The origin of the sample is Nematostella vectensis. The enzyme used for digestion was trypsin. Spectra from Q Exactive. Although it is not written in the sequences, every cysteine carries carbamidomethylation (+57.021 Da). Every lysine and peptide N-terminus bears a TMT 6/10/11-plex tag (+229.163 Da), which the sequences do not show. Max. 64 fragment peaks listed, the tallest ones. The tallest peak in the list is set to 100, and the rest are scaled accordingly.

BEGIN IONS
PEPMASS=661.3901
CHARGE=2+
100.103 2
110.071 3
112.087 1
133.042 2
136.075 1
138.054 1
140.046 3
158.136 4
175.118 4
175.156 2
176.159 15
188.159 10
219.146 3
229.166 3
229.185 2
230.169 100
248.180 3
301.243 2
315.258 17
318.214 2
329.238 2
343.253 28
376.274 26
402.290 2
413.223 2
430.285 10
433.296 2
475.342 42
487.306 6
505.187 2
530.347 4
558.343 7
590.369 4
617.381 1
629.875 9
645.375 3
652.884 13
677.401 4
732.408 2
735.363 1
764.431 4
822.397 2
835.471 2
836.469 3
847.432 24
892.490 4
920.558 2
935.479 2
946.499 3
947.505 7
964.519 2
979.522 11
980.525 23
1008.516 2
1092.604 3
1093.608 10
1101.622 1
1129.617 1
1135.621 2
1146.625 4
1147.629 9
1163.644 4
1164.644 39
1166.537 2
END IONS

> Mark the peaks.
- y1, 376.274
- y2, 475.342
- y3, 590.369
- y4, 677.401
- y5, 764.431
- y6, 835.471
- y7, 892.490
- y8, 979.522
- b1, 343.253
- b2, 430.285
- b3, 487.306
- b4, 558.343
- b5, 645.375
- b6, 732.408
- b7, 847.432
- b8, 946.499
- a1, 315.258
- a2, 402.290
- a4, 530.347
- a5, 617.381
- tag ion, 230.169

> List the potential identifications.
LSGASSDVK
Confidence: almost certain, 99%

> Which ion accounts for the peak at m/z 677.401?
m/z 677.401 is due to y4, that is, the last 4 residues (SDVK), charge 1+.

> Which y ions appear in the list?
y1, y2, y3, y4, y5, y6, y7 and y8.